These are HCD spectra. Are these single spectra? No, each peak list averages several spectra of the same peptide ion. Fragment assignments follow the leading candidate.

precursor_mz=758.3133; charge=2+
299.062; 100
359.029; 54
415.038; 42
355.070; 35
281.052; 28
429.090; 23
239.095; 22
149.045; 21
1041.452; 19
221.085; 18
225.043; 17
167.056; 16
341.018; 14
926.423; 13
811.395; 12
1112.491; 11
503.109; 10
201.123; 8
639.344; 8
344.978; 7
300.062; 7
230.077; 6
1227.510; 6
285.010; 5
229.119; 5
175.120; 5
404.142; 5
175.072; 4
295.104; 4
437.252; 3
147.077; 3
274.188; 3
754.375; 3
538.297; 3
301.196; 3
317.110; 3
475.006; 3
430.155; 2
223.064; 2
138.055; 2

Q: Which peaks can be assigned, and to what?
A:
  147.077 a2
  175.072 b2
  175.120 y1
  274.188 y2
  404.142 b4
  437.252 y3
  538.297 y4
  639.344 y5
  754.375 y6
  811.395 y7
  926.423 y8
  1041.452 y9
  1112.491 y10
  1227.510 y11

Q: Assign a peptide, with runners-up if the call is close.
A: SSNDADDGDTTYVR, probability 0.99

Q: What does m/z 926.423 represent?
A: The m/z 926.423 peak is y8, meaning the last 8 residues (DGDTTYVR), charge 1+.

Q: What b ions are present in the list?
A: b2 and b4.

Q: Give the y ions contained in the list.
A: y1, y2, y3, y4, y5, y6, y7, y8, y9, y10 and y11.